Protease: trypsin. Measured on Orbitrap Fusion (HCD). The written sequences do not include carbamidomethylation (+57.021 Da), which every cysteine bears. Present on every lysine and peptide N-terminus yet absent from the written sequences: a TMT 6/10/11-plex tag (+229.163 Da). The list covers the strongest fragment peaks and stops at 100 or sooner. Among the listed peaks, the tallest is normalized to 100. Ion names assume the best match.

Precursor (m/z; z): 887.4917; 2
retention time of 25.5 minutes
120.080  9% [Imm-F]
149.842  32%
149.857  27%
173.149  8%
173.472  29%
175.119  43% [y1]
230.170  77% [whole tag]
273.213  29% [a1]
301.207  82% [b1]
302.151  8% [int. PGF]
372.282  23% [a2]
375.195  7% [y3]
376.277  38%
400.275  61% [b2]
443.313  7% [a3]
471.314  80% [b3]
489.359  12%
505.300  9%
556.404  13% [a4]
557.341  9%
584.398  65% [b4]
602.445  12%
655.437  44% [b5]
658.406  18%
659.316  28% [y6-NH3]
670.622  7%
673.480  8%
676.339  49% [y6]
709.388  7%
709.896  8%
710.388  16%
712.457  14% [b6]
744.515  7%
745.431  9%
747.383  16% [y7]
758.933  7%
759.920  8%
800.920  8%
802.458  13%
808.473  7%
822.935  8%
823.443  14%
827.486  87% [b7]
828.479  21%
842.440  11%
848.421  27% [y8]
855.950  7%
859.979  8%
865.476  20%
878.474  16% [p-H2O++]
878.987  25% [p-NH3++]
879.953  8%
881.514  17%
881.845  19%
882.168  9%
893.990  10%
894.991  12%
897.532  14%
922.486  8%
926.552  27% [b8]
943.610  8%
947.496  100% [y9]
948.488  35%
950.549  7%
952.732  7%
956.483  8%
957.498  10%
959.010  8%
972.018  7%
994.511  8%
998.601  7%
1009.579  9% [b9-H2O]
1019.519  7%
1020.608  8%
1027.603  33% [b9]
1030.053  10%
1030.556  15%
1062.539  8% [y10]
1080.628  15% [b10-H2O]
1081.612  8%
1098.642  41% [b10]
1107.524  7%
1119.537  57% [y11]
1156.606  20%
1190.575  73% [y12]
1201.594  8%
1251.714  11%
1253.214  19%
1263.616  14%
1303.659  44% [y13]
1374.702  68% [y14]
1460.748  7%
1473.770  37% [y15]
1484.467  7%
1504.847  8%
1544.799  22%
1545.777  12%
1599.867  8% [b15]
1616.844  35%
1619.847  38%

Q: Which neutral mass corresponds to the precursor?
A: The calculation (m/z − 1.00728) × 2 returns 1772.969 Da.

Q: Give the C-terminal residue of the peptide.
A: R (arginine).

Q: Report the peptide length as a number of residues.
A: Residues: 16.

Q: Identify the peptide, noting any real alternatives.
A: AVALAGDVTAPGFAER
ID confidence: 0.99

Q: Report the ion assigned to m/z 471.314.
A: m/z 471.314 represents b3, namely the first 3 residues (AVA), charge 1+.

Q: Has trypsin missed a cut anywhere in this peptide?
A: Count: 0.

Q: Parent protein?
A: Uncharacterized protein (CHLRE_03g213313v5, A8JBX4), residues 100 to 115.